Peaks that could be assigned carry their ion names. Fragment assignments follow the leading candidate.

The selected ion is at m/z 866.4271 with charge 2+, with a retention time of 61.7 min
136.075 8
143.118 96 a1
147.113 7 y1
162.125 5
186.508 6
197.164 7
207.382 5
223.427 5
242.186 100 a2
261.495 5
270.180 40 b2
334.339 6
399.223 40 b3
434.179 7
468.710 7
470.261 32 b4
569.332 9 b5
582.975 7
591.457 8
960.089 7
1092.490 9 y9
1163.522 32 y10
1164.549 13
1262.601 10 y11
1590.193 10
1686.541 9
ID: [Carbamidomethyl]-LVEAVAEQDEALMEK - 35% or anything else - 65%
Observed mass: 1730.840 Da

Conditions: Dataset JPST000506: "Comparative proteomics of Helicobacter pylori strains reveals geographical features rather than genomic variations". Digestion was done with trypsin.